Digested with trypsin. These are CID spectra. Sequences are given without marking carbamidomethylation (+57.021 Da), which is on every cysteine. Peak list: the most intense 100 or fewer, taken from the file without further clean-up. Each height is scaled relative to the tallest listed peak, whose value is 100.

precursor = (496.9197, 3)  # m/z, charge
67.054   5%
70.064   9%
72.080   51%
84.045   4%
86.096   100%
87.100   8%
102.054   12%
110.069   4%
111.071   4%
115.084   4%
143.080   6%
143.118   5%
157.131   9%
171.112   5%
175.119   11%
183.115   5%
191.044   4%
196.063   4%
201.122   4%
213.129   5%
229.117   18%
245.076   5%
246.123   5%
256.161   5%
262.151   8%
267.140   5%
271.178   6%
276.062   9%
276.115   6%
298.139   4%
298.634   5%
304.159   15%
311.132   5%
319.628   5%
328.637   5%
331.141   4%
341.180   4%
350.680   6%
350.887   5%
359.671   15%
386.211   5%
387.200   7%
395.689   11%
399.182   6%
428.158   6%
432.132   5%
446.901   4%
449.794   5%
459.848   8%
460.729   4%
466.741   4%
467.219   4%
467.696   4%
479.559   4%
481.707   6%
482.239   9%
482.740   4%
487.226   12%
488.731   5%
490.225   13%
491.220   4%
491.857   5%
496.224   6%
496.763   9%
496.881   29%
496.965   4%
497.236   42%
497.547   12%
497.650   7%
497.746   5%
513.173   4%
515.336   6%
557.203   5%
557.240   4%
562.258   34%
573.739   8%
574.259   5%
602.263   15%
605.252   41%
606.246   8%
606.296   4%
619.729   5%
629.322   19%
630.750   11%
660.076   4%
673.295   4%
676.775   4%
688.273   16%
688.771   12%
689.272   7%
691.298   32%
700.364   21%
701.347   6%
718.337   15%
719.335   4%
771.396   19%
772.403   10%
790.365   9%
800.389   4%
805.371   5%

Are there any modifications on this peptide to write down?
No modifications to list.

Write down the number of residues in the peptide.
Peptide length = 13 residues.

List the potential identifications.
RTEIEAALDADER, 99%

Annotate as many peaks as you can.
86.096 is imm L/I, 605.252 is y5, 700.364 is b6, 771.396 is b7, 629.322 is b5, 304.159 is y2, 359.671 is y6(2+), 718.337 is y6, 490.225 is y4, 102.054 is imm E, 175.119 is y1, 772.403 is b7 isotope, 87.100 is imm L/I isotope, 387.200 is b3, 350.680 is b6(2+), 84.045 is imm E-H2O, 719.335 is y6 isotope
Probable co-eluting peptide: DCLGGVVVEGENSR, 3+, precursor 497.57. Ions: 262.151 is y2, 276.062 is b2, 562.258 is y5, 602.263 is b6, 691.298 is y6, 790.365 is y7